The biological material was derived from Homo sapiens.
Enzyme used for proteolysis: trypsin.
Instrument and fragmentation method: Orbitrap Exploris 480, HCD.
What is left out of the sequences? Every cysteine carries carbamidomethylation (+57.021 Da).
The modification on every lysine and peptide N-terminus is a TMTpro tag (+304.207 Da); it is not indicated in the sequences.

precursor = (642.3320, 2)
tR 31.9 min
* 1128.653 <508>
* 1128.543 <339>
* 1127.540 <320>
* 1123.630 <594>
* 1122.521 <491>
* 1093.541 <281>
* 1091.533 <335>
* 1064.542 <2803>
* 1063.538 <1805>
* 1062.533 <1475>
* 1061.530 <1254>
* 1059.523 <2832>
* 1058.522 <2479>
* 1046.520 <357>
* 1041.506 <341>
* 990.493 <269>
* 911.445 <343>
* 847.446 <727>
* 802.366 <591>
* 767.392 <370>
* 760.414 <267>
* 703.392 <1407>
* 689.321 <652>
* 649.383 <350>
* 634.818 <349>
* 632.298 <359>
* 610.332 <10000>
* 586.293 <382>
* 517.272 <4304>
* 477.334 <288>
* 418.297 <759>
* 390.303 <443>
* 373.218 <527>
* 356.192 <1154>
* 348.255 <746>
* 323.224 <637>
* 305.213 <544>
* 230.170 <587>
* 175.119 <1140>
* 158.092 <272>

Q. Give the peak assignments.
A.
- prec-CH4SO(2+), 610.332
- y5, 517.272
- b4-CH4SO, 703.392
- y3-NH3, 356.192
- y1, 175.119
- b1, 418.297
- b6-CH4SO, 847.446
- y8-CH4SO, 802.366
- cleaved tag, 305.213
- y3, 373.218
- a1, 390.303
- b4, 767.392
- y6, 632.298
- b6, 911.445
- b8-H2O, 1091.533
- a2, 477.334
- y1-NH3, 158.092
- b7-H2O, 990.493
- b5-CH4SO, 760.414

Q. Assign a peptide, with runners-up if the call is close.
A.
1. LSM(ox)DGSPTR, probability 0.99

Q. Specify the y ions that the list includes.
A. y1, y3, y5 and y6.